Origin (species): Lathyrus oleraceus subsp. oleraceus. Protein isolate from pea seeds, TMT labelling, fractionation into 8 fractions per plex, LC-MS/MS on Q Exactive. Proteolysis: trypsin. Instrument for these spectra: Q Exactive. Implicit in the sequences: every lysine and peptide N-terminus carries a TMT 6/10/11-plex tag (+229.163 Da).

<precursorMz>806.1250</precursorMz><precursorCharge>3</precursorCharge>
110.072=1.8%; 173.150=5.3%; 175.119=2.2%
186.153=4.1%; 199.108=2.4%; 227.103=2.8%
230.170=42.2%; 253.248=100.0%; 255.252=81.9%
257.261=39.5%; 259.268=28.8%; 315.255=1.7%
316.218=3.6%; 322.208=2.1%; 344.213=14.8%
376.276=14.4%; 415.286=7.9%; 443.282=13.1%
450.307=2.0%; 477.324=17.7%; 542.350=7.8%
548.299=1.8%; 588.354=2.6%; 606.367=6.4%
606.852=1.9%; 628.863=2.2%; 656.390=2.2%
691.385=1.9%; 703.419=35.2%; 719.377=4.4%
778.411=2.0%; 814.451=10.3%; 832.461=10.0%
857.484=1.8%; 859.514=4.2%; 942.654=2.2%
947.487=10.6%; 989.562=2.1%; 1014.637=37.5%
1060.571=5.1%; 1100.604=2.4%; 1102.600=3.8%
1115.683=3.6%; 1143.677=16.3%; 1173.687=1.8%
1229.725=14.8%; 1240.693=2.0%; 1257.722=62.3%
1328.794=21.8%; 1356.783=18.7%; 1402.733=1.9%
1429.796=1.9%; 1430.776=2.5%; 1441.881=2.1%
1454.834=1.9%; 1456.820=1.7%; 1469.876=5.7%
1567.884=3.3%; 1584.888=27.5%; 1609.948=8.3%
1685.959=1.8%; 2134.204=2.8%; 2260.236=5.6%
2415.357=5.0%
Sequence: NVVKDENVIDEPETK (high, 99%)
PTMs: only the fixed ones | Molecular formula: C97[13C]12H181N22[15N]3O35 | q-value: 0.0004 | Organism: Pisum sativum | Neutral mass: 2415.353 Da | Order taken from the database: none
Annotated peaks: 376.276 y1 | 477.324 y2 | 606.367 y3 | 703.419 y4 | 832.461 y5 | 947.487 y6 | 1060.571 y7 | 1402.733 y10 | 344.213 b1 | 443.282 b2 | 542.350 b3 | 450.307 b4++ | 1014.637 b5 | 1143.677 b6 | 1257.722 b7 | 1356.783 b8 | 1469.876 b9 | 1584.888 b10 | 588.354 y3-H2O | 814.451 y5-H2O | 1240.693 b7-NH3 | 1567.884 b10-NH3 | 316.218 a1 | 415.286 a2 | 1115.683 a6 | 1229.725 a7 | 1328.794 a8 | 1441.881 a9 | 199.108 internal-EP-CO | 227.103 internal-EP | 230.170 intact tag